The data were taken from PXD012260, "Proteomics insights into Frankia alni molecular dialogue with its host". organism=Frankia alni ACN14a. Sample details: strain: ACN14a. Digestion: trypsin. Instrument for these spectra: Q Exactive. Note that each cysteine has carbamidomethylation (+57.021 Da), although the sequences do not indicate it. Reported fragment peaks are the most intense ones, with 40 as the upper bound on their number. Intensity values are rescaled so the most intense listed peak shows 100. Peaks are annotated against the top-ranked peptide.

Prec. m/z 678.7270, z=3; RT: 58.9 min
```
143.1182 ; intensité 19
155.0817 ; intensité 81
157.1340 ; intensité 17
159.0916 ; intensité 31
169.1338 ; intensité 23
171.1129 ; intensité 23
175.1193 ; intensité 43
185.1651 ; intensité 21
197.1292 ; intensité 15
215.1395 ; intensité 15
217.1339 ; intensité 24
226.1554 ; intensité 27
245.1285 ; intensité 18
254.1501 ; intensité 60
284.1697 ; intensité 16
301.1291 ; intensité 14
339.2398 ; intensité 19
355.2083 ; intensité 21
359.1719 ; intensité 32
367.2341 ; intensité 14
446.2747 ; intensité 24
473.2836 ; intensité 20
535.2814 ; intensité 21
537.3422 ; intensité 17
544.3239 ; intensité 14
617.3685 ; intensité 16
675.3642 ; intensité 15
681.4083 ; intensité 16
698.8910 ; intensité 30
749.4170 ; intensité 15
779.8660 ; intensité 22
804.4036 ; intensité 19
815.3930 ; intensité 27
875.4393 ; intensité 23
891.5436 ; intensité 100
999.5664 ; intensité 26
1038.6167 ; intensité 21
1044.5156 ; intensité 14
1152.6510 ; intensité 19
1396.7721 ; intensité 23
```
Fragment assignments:
284.1697	y2+ +HK
355.2083	y3+ +A
681.4083	y6+ +NLV
891.5436	y8+ +PL
446.2747	y8++
1038.6167	y9+ +F
1152.6510	y10+ +N
1396.7721	y12+ +PF
698.8910	y12++
749.4170	y13++ +T
155.0817	b2+ +GP
254.1501	b3+ +V
367.2341	b4+ +L
537.3422	b6+ +GI
226.1554	a3+
339.2398	a4+
143.1182	int LG-CO
169.1338	int PV-CO
171.1129	int LG
197.1292	int PV
215.1395	int IT
217.1339	int PF-CO
245.1285	int PF
359.1719	int PFN
First choice: GPVLGITPFNFPLNLVAHK - 90%
Modifications: none; Calculated mass: 2033.1462 Da; Precursor error: +6.4 ppm; Matched intensity: 66%; Bonds covered: 11 of 18; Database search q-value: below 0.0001; Protein: Succinate-semialdehyde dehydrogenase I, NADP-dependent (FRAAL6082, Q0RCW8); Protein's organism: Frankia alni; Order taken from the database: G1-P2, G5-I6, P8-F9, P12-L13, N14-V16, H18-K19